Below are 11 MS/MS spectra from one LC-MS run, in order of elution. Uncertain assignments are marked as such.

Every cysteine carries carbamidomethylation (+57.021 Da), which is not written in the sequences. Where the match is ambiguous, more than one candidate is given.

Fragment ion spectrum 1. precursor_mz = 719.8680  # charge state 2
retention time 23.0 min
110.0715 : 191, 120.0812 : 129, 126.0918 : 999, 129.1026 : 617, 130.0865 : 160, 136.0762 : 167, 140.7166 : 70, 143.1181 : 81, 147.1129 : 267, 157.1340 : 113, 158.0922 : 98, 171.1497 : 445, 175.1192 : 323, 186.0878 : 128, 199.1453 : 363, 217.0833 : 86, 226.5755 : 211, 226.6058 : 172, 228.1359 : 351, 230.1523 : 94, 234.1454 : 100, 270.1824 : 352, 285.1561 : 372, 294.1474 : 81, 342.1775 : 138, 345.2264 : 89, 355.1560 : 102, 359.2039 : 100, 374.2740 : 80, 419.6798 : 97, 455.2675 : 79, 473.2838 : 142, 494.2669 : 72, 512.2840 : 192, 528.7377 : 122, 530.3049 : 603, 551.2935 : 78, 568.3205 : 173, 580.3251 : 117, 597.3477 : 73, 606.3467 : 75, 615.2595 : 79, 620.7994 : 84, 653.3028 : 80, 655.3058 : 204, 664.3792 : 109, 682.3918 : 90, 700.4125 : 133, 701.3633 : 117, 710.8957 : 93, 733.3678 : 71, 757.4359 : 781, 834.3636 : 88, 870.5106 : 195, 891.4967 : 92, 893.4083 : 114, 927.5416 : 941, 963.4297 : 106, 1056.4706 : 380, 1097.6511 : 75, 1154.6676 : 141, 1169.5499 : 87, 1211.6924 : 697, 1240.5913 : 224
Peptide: VVAIYCDEDKVK
Chance of being right: 99%
Error: +2.8 ppm
Peaks accounted for:
- y1-H2O+, 129.1026
- a2+, 171.1497
- y8+, 1056.4706
- b2+, 199.1453
- b3+, 270.1824
- y1+, 147.1129
- y10+, 1240.5913
- Y immonium, 136.0762
- y1-NH3+, 130.0865
- y8++, 528.7377
- y7+, 893.4083
- y9+, 1169.5499
- y10++, 620.7994
- y3+, 374.2740
- y6+, 733.3678

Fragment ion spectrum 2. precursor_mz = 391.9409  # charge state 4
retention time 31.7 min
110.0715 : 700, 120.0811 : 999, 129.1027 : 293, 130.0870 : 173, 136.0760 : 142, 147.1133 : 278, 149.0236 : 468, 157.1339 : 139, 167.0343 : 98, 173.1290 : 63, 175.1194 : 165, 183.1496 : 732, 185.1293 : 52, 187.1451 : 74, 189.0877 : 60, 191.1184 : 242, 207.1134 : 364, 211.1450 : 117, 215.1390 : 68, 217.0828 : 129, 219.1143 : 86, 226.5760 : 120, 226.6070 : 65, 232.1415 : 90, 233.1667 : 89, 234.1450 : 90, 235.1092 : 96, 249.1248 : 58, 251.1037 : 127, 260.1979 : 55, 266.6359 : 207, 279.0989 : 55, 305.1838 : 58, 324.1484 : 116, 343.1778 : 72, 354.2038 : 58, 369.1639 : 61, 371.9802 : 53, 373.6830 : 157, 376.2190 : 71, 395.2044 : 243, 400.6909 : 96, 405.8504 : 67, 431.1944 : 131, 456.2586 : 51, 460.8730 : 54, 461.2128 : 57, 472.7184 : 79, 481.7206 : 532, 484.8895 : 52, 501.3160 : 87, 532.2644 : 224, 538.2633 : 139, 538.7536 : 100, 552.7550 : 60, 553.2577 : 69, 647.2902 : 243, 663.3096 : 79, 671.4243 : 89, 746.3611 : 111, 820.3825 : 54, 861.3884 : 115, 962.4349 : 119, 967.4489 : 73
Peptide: LAFEHFCFHAASK
Chance of being right: 99%
Error: +3.3 ppm
Peaks accounted for:
- F immonium, 120.0811
- H immonium, 110.0715
- y1-H2O+, 129.1027
- y1+, 147.1133
- y1-NH3+, 130.0870
- a2+, 157.1339
- y2+, 234.1450
- y8+, 967.4489
- y4+, 376.2190
- y9++ 13C, 553.2577
- y9++, 552.7550
- y3+, 305.1838
- y7+, 820.3825
- y11+++, 460.8730
- b2+, 185.1293

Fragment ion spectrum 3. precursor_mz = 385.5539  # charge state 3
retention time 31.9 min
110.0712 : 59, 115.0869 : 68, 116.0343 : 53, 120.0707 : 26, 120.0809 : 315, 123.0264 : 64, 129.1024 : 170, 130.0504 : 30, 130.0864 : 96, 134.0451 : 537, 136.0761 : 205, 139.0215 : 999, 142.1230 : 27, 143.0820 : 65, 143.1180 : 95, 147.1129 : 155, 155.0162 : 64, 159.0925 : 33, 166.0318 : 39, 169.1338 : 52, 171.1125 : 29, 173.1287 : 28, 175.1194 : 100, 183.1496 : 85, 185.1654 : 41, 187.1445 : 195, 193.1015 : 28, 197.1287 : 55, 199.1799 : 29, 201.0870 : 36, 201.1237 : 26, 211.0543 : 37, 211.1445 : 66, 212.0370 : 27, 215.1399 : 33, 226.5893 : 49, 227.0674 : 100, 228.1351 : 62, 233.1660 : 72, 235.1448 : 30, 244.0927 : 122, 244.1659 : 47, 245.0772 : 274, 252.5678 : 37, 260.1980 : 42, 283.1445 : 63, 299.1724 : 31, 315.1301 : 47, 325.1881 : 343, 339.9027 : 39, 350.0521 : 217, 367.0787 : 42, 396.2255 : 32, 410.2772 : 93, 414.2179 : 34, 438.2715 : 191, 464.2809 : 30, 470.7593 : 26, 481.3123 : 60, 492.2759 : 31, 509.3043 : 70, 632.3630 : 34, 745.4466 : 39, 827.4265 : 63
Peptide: LTISDHDLLK
Chance of being right: 90%
Error: +4.8 ppm
Peaks accounted for:
- y3++, 187.1445
- y1-H2O+, 129.1024
- y1+, 147.1129
- y1-NH3+, 130.0864
- y7+, 827.4265
- H immonium, 110.0712
- b2-H2O+, 197.1287
- y2+, 260.1980
- y7++, 414.2179
- b2+, 215.1399
- y8++, 470.7593

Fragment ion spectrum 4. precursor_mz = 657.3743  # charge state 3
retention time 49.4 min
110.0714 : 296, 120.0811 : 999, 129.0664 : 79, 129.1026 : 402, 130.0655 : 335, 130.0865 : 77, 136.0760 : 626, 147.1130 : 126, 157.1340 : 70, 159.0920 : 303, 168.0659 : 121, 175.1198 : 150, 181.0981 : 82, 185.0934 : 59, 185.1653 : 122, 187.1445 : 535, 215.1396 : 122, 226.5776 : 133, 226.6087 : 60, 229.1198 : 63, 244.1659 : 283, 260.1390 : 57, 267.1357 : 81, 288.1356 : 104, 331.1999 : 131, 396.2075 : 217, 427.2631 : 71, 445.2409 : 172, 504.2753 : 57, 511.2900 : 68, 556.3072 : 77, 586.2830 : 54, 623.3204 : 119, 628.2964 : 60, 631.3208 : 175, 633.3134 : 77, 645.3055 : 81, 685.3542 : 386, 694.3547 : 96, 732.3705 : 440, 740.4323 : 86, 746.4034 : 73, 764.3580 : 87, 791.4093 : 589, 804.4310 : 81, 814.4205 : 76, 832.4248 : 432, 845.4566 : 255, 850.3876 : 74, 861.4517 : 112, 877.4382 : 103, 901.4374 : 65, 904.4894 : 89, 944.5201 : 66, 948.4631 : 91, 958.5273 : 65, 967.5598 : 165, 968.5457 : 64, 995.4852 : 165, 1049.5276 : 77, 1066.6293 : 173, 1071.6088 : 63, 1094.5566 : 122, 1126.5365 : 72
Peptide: GLKENVVLGGVIPAGTGFNK
Chance of being right: 90%
Error: +0.7 ppm
Peaks accounted for:
- F immonium, 120.0811
- y8+, 791.4093
- y1-H2O+, 129.1026
- y8++, 396.2075
- b11+, 1066.6293
- b10+, 967.5598
- y1+, 147.1130
- y6+, 623.3204
- y7+, 694.3547
- y9+, 904.4894
- b7+, 740.4323
- y1-NH3+, 130.0865
- b8++, 427.2631

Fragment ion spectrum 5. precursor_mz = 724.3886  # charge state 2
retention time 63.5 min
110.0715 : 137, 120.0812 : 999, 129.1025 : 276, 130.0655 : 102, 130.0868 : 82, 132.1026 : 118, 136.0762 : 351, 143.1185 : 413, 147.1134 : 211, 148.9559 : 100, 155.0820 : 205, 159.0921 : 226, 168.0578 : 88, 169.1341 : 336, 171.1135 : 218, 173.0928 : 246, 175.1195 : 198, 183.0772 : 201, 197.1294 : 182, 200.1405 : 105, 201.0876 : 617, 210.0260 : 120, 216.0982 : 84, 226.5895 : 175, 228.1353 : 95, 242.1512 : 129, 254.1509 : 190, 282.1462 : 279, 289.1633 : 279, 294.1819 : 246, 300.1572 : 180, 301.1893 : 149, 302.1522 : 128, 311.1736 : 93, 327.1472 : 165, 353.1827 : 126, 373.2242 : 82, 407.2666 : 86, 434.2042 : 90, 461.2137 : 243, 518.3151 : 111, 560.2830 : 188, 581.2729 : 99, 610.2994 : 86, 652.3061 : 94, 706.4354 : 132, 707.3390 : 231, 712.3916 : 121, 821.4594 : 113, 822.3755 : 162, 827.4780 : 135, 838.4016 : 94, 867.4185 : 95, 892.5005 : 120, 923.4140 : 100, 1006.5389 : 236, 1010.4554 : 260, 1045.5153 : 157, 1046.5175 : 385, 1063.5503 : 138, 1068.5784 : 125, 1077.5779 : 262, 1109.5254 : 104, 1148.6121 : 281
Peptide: EAVAANADWLIFK
Chance of being right: 99%
Error: +8.2 ppm
Peaks accounted for:
- F immonium, 120.0812
- b2+, 201.0876
- y10+, 1148.6121
- b3-H2O+, 282.1462
- y1-H2O+, 129.1025
- y9+, 1077.5779
- y2+, 294.1819
- a2+, 173.0928
- y8+, 1006.5389
- W immonium, 159.0921
- y1+, 147.1134
- b2-H2O+, 183.0772
- b3+, 300.1572
- y5+, 706.4354
- int(AVA), 242.1512
- b4-H2O+, 353.1827
- y7+, 892.5005
- y6+, 821.4594
- y3+, 407.2666
- y1-NH3+, 130.0868

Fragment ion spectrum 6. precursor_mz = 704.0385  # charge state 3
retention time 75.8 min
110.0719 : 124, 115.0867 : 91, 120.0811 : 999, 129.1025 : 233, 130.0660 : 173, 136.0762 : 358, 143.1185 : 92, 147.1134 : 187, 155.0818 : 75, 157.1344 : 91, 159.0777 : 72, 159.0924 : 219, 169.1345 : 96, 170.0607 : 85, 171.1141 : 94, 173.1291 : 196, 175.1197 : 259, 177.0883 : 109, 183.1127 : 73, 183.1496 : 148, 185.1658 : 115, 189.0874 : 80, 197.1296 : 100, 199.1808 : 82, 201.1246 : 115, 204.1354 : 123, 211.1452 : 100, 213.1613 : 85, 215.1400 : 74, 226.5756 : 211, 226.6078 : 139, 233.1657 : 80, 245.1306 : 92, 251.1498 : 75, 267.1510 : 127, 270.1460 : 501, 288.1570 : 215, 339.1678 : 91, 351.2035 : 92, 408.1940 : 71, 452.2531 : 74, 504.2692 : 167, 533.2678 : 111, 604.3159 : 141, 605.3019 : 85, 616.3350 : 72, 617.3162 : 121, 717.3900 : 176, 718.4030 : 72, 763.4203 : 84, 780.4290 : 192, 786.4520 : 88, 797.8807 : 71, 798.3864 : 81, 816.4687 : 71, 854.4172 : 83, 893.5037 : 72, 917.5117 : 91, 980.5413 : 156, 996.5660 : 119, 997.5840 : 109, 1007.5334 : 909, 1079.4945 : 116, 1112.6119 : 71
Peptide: AANFNVALDDVSITNLTFGK
Chance of being right: 90%
Error: +9.2 ppm
Peaks accounted for:
- F immonium, 120.0811
- y1-H2O+, 129.1025
- y7+, 780.4290
- y1+, 147.1134
- y9+, 980.5413
- y2+, 204.1354
- y3+, 351.2035
- a2+, 115.0867
- y4+, 452.2531
- y8+, 893.5037

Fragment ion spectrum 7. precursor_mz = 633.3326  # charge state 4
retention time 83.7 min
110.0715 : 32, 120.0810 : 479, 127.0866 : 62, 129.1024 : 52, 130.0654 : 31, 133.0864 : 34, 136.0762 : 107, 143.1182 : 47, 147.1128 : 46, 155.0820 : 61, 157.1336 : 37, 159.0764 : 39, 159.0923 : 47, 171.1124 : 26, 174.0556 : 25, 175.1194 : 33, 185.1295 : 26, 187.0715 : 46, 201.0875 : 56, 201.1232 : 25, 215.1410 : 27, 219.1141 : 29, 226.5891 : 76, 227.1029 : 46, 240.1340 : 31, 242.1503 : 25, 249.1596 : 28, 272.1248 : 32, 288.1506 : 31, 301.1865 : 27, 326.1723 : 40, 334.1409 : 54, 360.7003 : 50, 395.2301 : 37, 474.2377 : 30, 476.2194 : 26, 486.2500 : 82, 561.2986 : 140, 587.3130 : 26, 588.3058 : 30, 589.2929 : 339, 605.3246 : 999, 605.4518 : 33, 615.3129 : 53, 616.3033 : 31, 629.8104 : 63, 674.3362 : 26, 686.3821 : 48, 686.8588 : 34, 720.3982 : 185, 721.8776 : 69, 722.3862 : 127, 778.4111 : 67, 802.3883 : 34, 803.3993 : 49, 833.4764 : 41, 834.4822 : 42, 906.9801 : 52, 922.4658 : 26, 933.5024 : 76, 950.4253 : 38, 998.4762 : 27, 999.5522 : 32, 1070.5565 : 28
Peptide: DAFAEALGSLLALGMHPEAHVQPR
Chance of being right: 90%
Error: +8.5 ppm
Peaks accounted for:
- F immonium, 120.0810
- y8+, 933.5024
- y13++, 721.8776
- y14++, 778.4111
- y11++, 629.8104
- b3+, 334.1409
- y17++, 906.9801
- b2+, 187.0715
- a2+, 159.0764
- y1+, 175.1194
- int(AEA), 272.1248
- H immonium, 110.0715
- y9+, 1070.5565
- int(ALG), 242.1503
Likely interfering peptide: WAM[+15.9949]LGVAGM[+15.9949]LLPEVFTK [z=3] - y1+ 147.1128, y3+ 395.2301, b6+ 674.3362, y6+ 720.3982, b8+ 802.3883, y7+ 833.4764

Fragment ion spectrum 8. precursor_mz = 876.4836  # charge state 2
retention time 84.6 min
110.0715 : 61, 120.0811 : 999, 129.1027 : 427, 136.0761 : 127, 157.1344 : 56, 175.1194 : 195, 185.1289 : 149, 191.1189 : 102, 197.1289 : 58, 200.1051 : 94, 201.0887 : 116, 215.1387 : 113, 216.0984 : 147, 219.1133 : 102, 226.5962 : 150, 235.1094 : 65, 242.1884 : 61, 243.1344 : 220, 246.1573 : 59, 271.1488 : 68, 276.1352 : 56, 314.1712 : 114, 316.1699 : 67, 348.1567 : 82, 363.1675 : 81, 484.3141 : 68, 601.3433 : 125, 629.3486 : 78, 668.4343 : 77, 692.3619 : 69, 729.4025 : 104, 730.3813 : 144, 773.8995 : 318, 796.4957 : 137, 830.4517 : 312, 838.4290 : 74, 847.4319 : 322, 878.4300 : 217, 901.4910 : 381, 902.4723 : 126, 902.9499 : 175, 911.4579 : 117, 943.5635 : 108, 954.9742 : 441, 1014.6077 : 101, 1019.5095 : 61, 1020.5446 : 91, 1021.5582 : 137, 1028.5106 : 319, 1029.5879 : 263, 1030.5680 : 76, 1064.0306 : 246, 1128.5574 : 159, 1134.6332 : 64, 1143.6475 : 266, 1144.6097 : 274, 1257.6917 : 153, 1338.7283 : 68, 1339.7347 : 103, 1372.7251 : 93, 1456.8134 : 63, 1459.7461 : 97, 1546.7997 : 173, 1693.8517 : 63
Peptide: LAMVGFLGFAVQAAATGK
Chance of being right: 60%
Other contenders: something unlisted - 40%
Peaks accounted for:
- F immonium, 120.0811
- y1-H2O+, 129.1027
- b2+, 185.1289
- y11+, 1020.5446
- b3+, 316.1699
- a2+, 157.1344

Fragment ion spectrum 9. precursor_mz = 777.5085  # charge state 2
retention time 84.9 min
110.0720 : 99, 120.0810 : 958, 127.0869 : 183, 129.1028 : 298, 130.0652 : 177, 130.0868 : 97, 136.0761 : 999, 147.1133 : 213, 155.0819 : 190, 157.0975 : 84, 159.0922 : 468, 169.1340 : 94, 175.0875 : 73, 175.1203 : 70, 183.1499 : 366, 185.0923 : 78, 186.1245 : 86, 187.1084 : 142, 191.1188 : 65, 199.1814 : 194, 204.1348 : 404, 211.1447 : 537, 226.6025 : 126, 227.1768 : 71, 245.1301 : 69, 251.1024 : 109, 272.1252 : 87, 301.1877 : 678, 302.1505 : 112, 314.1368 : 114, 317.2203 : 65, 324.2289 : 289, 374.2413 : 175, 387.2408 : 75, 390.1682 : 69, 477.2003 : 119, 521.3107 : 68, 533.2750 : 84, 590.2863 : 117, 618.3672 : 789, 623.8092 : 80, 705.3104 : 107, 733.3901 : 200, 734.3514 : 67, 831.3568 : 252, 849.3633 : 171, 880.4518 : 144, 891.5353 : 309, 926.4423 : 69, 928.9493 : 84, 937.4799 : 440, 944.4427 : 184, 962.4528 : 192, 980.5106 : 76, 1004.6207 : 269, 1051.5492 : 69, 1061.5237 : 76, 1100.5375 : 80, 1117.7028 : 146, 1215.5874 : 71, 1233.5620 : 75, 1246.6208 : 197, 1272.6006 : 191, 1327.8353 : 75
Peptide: LIPLIIGAQYLIVK
Chance of being right: 90%
Error: +4.4 ppm
Peaks accounted for:
- Y immonium, 136.0761
- y8+, 891.5353
- y1-H2O+, 129.1028
- b3+, 324.2289
- y9+, 1004.6207
- y1+, 147.1133
- a2+, 199.1814
- y10+, 1117.7028
- y1-NH3+, 130.0868
- y12+, 1327.8353
- b2+, 227.1768

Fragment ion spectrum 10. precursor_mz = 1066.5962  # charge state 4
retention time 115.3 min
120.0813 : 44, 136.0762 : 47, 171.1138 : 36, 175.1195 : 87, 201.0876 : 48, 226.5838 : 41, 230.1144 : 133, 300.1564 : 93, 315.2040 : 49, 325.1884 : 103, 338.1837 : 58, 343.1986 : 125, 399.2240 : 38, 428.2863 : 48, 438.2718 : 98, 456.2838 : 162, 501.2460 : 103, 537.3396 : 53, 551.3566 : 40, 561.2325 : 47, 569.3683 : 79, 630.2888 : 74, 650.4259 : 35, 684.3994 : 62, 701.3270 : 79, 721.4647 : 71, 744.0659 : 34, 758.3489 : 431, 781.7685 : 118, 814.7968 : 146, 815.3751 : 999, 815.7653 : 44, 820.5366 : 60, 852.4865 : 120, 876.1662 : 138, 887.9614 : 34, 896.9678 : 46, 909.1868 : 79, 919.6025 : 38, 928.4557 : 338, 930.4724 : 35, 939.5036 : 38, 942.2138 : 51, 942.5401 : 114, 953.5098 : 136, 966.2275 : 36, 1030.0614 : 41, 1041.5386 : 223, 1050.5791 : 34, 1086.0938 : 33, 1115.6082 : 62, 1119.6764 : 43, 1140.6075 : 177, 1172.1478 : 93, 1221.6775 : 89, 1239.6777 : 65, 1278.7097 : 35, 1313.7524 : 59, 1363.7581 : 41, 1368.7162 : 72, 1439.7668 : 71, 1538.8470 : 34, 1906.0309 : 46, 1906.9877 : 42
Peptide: TGALLLDGNTLNYFGKNIPINLVLAVVAEVVLLGGAEYYR
Chance of being right: 99%
Error: +4.7 ppm
Peaks accounted for:
- y7+, 815.3751
- y6+, 758.3489
- y8+, 928.4557
- y9+, 1041.5386
- y10+, 1140.6075
- b5+, 456.2838
- b18++, 953.5098
- b3+, 230.1144
- b4+, 343.1986
- b4-H2O+, 325.1884
- y3+, 501.2460
- b5-H2O+, 438.2718
- b22++, 1172.1478
- int(VAE), 300.1564
- b23++, 1221.6775
- y1+, 175.1195
- b6+, 569.3683
- y5+, 701.3270
- y4+, 630.2888
- y12+, 1368.7162
- y13+, 1439.7668
- y11+, 1239.6777
- b21++, 1115.6082
- b7+, 684.3994
- y2+, 338.1837
- int(PINLV), 537.3396
- a4+, 315.2040
- int(AE), 201.0876
- a5+, 428.2863
- Y immonium, 136.0762
- b17++, 896.9678
- F immonium, 120.0813
- b6-H2O+, 551.3566
- int(LLDG), 399.2240
- int(AV), 171.1138
- int(PINLVL), 650.4259
- b17-H2O++, 887.9614

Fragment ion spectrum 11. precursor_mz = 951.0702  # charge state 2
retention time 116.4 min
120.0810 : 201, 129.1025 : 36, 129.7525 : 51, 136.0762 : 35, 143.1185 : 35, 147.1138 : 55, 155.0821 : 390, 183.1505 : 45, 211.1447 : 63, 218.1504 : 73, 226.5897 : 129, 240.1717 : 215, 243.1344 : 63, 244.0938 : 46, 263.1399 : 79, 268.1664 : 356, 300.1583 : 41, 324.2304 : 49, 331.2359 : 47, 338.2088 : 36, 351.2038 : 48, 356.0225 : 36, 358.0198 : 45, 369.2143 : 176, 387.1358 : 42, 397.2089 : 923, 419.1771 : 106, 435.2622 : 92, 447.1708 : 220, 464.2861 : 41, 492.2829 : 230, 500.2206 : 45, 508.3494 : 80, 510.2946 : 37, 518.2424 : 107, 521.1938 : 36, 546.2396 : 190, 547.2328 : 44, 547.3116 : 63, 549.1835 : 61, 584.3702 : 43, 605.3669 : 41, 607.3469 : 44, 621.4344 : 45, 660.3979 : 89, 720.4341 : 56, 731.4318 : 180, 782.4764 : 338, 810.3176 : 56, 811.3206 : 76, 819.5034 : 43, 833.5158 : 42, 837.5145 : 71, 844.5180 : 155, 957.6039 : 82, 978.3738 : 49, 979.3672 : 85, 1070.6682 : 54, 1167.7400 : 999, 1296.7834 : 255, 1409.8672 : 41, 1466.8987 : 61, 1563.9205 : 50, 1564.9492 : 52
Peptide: [-17.0265]-QILPGLEPLLLALSEIAK
Chance of being right: 99%
Error: -1.4 ppm
Peaks accounted for:
- y11+, 1167.7400
- int(PGLE), 397.2089
- int(LPG), 268.1664
- y15++, 782.4764
- y12+, 1296.7834
- b5+, 492.2829
- y7+, 731.4318
- y8+, 844.5180
- b4+, 435.2622
- y6+, 660.3979
- y9+, 957.6039
- int(PLLLA), 508.3494
- y2+, 218.1504
- y5+, 547.3116
- y14+, 1466.8987
- y1+, 147.1138
- int(ILP), 324.2304
- y3+, 331.2359
- int(PLLLAL), 621.4344
- int(PGLEPL), 607.3469
- y11++, 584.3702
- a5+, 464.2861
- int(GLE), 300.1583
- b6+, 605.3669
- y13+, 1409.8672
- y1-H2O+, 129.1025
- b3+, 338.2088

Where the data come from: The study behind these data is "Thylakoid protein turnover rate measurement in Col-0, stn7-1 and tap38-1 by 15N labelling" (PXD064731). In terms of species, the sample is from Arabidopsis thaliana. The study asks how state transitions affect thylakoid protein turnover in Arabidopsis. In vivo 15N labelling was used to measure turnover rates in wild type Col-0 and in stn7-1 and tap38-1 knockout mutants, which are locked in State I and State II respectively. Only two wild-type runs, at labelling time points T0 and T1, are present here. Thylakoid proteins reduced (TCEP), alkylated (iodoacetamide), trypsin in-solution digest, C18 desalting; nano-LC (Ultimate 3000, PepMap C18) on Orbitrap Exploris 240 with a long acetonitrile gradient; 15N metabolic labelling for turnover. The protein sample was treated with trypsin for digestion. Instrument used: Orbitrap Exploris 240. Fragmentation used: HCD.